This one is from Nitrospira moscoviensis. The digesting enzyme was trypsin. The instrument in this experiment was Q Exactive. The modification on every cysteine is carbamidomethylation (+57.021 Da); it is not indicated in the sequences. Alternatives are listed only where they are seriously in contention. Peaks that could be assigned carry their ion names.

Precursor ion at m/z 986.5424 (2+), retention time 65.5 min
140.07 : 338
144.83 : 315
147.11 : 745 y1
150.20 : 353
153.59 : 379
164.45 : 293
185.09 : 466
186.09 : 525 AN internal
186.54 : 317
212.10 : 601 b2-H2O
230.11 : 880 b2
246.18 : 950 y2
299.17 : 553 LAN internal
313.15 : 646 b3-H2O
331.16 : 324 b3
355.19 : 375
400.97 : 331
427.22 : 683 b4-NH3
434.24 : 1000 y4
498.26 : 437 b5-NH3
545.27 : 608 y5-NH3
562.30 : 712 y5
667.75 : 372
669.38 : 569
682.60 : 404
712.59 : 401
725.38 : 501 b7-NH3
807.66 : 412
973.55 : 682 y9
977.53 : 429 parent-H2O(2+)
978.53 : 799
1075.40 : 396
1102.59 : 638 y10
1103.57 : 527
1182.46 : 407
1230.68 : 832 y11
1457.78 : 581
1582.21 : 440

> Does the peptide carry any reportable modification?
No, there is none to report.

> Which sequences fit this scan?
QTTLANLKEGQLIQGMVK
Est. probability: 99%

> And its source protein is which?
Small ribosomal subunit protein bS1 (rpsA, A0A0K2G782), residues 191 to 208.

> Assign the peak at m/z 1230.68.
The identity of the m/z 1230.68 peak is y11: the last 11 residues (KEGQLIQGMVK), charge 1+.